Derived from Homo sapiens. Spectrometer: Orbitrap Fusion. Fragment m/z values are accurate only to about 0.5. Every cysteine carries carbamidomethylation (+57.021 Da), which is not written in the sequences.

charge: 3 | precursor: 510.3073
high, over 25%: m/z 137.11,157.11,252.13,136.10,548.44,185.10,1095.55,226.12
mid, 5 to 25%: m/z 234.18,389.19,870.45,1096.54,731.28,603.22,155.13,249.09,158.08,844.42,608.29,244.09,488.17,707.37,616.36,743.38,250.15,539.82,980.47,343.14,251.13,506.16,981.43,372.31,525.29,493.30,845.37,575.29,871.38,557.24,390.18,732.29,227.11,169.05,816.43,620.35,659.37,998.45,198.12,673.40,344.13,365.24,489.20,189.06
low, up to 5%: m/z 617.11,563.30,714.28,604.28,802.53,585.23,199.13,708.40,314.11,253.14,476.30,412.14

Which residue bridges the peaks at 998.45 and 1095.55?
Measured gap 97.10 versus residue mass 97.05: a match to proline (P).

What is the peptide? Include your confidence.
AIIK(+8.01)PQYVDQIPK(+8.01) (confidence 0.99)

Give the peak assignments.
| m/z | ion |
|---|---|
| 155.13 | y1 |
| 252.13 | y2 |
| 365.24 | y3 |
| 493.30 | y4 |
| 608.29 | y5 |
| 707.37 | y6 |
| 870.45 | y7 |
| 998.45 | y8 |
| 1095.55 | y9 |
| 548.44 | y9++ |
| 616.36 | y10++ |
| 673.40 | y11++ |
| 185.10 | b2 |
| 659.37 | b6 |
| 137.11 | y1-H2O |
| 234.18 | y2-H2O |
| 476.30 | y4-NH3 |
| 980.47 | y8-H2O |
| 157.11 | a2 |
| 136.10 | Imm-Y |
| 708.40 | y6 13C |
| 871.38 | y7 13C |
| 1096.54 | y9 13C |

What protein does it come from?
ATP-binding cassette sub-family E member 1 (ABCE1, P61221), residues 166 to 178.

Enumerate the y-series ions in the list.
y1, y2, y3, y4, y5, y6, y7, y8, y9, y10 and y11.

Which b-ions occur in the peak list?
b2 and b6.

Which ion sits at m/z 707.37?
The peak at m/z 707.37 belongs to y6, i.e. the last 6 residues (VDQIPK), charge 1+.